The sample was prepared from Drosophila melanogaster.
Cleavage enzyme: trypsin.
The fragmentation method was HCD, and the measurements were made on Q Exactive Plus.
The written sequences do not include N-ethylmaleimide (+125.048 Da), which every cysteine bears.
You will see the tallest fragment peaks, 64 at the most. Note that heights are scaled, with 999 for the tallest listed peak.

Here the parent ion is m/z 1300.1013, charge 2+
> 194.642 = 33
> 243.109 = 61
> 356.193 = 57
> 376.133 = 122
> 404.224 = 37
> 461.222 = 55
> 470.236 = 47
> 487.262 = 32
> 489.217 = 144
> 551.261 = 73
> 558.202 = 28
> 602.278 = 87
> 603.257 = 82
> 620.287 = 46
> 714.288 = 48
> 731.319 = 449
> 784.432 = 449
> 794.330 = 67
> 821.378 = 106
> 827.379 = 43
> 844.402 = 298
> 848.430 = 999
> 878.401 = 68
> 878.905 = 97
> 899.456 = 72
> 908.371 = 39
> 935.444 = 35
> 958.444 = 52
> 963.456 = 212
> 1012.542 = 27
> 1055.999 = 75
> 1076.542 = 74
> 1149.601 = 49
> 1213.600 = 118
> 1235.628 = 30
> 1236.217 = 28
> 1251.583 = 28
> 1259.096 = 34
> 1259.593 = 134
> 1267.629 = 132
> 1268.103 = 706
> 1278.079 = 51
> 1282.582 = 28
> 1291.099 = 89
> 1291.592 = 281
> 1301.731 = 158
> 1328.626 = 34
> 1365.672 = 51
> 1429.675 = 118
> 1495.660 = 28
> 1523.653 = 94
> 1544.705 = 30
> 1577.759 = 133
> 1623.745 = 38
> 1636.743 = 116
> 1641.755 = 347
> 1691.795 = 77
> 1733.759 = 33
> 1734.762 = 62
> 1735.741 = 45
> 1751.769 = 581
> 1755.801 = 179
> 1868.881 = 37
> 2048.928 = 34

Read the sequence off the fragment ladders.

At charge 2+, a precursor m/z of 1300.1013 gives a neutral mass of 2598.188 Da.

The y series is read from the C-terminus and starts from water plus a proton (19.018):
y(n) 404.224: +385.206 = an unread stretch
y(n) 551.261: +147.037 = M(+15.99)
y(n) 848.430: +297.169 = an unread stretch
y(n) 963.456: +115.026 = D
y(n) 1076.542: +113.086 = L/I
y(n) 1213.600: +137.058 = H
y(n) 1328.626: +115.026 = D
y(n) 1429.675: +101.049 = T
y(n) 1544.705: +115.030 = D
y(n) 1641.755: +97.050 = P
y(n) 1755.801: +114.046 = N
y(n) 1868.881: +113.080 = L/I
From the final y ion to the full peptide (MH+): 730.31 = an unread stretch

b series, reading in from the N-terminus, initial value a proton (1.007):
b2 376.133: +375.126 = maybe C(+125.05) + F; order not shown
b3 489.217: +113.084 = L/I
b4 603.257: +114.040 = N
b5 731.319: +128.062 = Q
b6 844.402: +113.083 = L/I
b7 958.444: +114.042 = N
b(n) 1523.653: +565.209 = an unread stretch
b(n) 1636.743: +113.090 = L/I
b(n) 1751.769: +115.026 = D
b(n) 2048.928: +297.159 = an unread stretch

That gives (375.126 Da)LNQLNPDTDHLD(297.159 Da)M[Oxidation](385.206 Da); these steps do not settle the rest. Mass does not tell L from I, so L stands for either.

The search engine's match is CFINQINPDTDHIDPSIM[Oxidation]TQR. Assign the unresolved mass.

375.126: C[Nethylmaleimide]F, 375.125 by calculation
297.159: PSI, 297.169 by calculation
385.206: TQR, 385.207 by calculation
Total: 2598.184 Da calculated, 2598.188 Da from the precursor.

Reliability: secure, 99%
Explained peaks:
* 243.109 = int(NQ)
* 356.193 = int(INQ)
* 376.133 = b2
* 404.224 = y3
* 461.222 = a3
* 470.236 = int(NQIN)
* 487.262 = y4-CH4SO
* 489.217 = b3
* 551.261 = y4
* 603.257 = b4
* 714.288 = b5-NH3
* 731.319 = b5
* 784.432 = y7-CH4SO
* 821.378 = y14 2+
* 827.379 = b6-NH3
* 844.402 = b6
* 848.430 = y7
* 878.401 = y15 2+
* 878.905 = y15 2+ M+1
* 899.456 = y8-CH4SO
* 958.444 = b7
* 963.456 = y8
* 1012.542 = y9-CH4SO
* 1055.999 = y18 2+
* 1076.542 = y9
* 1149.601 = y10-CH4SO
* 1213.600 = y10
* 1268.103 = parent-CH4SO 2+
* 1291.099 = parent-H2O 2+
* 1291.592 = parent-NH3 2+
* 1328.626 = y11
* 1365.672 = y12-CH4SO
* 1429.675 = y12
* 1495.660 = a12
* 1523.653 = b12
* 1544.705 = y13
* 1577.759 = y14-CH4SO
* 1623.745 = y14-H2O
* 1636.743 = b13
* 1641.755 = y14
* 1691.795 = y15-CH4SO
* 1733.759 = b14-H2O
* 1734.762 = b14-H2O M+1
* 1751.769 = b14
* 1755.801 = y15
* 1868.881 = y16
* 2048.928 = b17